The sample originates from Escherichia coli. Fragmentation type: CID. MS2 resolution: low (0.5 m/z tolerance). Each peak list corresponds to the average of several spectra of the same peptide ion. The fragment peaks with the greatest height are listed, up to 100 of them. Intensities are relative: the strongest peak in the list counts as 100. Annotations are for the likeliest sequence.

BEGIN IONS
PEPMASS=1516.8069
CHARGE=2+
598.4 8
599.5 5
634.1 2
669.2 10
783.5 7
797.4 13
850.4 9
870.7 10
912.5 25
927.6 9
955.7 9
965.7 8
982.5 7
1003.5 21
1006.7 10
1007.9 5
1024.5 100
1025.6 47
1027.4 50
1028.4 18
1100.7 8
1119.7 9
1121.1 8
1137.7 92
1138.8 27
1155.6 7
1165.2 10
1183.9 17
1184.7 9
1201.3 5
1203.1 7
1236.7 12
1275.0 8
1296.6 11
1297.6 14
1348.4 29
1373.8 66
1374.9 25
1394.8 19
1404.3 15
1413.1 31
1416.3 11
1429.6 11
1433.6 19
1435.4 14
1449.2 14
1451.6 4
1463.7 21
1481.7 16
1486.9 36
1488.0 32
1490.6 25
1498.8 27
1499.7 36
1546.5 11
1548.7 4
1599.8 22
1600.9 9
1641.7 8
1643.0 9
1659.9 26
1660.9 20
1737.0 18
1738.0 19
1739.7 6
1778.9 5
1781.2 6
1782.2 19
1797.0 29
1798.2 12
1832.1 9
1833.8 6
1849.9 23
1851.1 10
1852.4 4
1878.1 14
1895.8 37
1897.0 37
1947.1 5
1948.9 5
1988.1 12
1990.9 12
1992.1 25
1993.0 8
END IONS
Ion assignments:
  783.5 y7
  870.7 y8
  927.6 y9
  1024.5 y10
  1137.7 y11
  1236.7 y12
  1373.8 y13
  1486.9 y14
  1599.8 y15
  1737.0 y16
  1849.9 y17
  1275.0 y24^2+
  1348.4 y25^2+
  1413.1 y26^2+
  598.4 b5
  669.2 b6
  797.4 b7
  912.5 b8
  1027.4 b9
  1296.6 b12
  1433.6 b13
  1659.9 b15
  1797.0 b16
  1895.8 b17
  1119.7 y11-H2O
  1832.1 y17-H2O
  1988.1 y19-H2O
  1643.0 b15-NH3
  1778.9 b16-H2O
  1878.1 b17-H2O
  1992.1 b18-NH3
  1155.6 a11
  1025.6 y10 isotope
  1028.4 b9 isotope
  1138.8 y11 isotope
  1374.9 y13 isotope
  1488.0 y14 isotope
  1600.9 y15 isotope
  1660.9 b15 isotope
  1738.0 y16 isotope
  1798.2 b16 isotope
  1851.1 y17 isotope
  1897.0 b17 isotope
  1993.0 b18-NH3 isotope
Putative peptide: HAEFLAQDDGVIHLLHVLPGSASLSLHR
Match confidence: almost certain
Modified residues: none
Elemental formula: C136H214N40O39
Matched intensity: 70%
Cleavages seen: 19 of 27
Order not shown by the fragments: H1-A2, G10-V11, A22-R28